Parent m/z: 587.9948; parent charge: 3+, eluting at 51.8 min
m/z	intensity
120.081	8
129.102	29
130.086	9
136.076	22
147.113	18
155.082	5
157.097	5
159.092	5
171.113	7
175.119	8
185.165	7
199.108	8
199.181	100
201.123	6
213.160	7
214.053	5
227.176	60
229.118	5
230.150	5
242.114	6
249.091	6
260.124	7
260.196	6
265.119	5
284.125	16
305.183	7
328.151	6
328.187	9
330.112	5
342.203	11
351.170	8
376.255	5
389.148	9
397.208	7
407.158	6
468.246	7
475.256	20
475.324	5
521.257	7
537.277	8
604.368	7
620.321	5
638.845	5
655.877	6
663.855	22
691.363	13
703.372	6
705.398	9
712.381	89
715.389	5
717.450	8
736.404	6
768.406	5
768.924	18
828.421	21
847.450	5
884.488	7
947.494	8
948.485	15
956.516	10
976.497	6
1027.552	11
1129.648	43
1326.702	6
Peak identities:
y1 147.113
y3 376.255
y4 475.324
y5 604.368
y6 717.450
y10 1129.648
y11^2 638.845
y14^2 768.406
b2 227.176
y1-H2O 129.102
y1-NH3 130.086
y14-CH4SO^2 736.404
a2 199.181
PT-CO internal 171.113
VL-CO internal 185.165
PT internal 199.108
LS internal 201.123
VL internal 213.160
EV internal 229.118
TK internal 230.150
SAT-H2O internal 242.114
TM(ox) internal 249.091
SAT internal 260.124
DVL internal 328.187
VLE internal 342.203
SATM(ox) internal 407.158
Proposed peptides:
1) LLSATM(ox)PTDVLEVTKK | near certain
Modifications: oxidation on M6 | Monoisotopic mass: 1760.9594 Da | Precursor mass error: +1.8 ppm | Explained intensity: 48% | Bond coverage: 8 of 15 | Source protein: Eukaryotic initiation factor 4A-II (EIF4A2, Q14240) | Protein positions: 212-227 | Organism: Homo sapiens | Stretches of unproven order: S3-T5, P7-V10, T14-K15

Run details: The biological source of the sample is Homo sapiens. The experiment used HCD for fragmentation.